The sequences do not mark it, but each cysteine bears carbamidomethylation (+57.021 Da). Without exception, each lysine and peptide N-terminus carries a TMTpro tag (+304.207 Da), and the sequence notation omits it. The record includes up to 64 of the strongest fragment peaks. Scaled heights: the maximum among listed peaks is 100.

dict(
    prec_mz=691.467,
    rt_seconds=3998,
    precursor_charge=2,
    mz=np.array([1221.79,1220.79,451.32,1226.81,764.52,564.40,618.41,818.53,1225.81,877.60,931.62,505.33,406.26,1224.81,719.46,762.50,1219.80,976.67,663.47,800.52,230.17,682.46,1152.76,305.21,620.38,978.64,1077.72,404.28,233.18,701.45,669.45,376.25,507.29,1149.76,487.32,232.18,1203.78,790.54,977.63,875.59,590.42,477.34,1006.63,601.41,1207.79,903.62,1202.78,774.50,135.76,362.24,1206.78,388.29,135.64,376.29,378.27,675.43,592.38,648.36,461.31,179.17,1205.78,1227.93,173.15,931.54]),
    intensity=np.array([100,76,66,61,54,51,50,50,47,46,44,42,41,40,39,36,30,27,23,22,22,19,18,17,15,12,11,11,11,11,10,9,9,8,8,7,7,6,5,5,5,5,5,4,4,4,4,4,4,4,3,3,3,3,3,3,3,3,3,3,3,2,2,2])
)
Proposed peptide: TVLTVIK
Est. probability: 98%
Runners-up: none
PTMs: only the fixed ones
Formula: C52[13C]14H118N10[15N]4O16
Monoisotopic mass: 1380.9201 Da
Intensity explained: 51%
Bond coverage: 6 of 6
Protein match: Interleukin-1 receptor accessory protein (Il1rap, Q61730)
Location: 519-525
Residues the ladder does not order: none
What each peak is:
m/z 451.32: y1
m/z 564.40: y2
m/z 663.47: y3
m/z 764.52: y4
m/z 877.60: y5
m/z 976.67: y6
m/z 406.26: b1
m/z 505.33: b2
m/z 618.41: b3
m/z 719.46: b4
m/z 818.53: b5
m/z 931.62: b6
m/z 487.32: b2-H2O
m/z 701.45: b4-H2O
m/z 800.52: b5-H2O
m/z 378.27: a1
m/z 477.34: a2
m/z 590.42: a3
m/z 790.54: a5
m/z 903.62: a6
m/z 682.46: precursor-H2O(2+)
m/z 305.21: tag ion

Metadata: The specimen is from Mus musculus. Experimental condition: extract: streptavidin-enriched biotinylated proteins; fraction: fraction 10. Digest: trypsin. Fragmentation = HCD.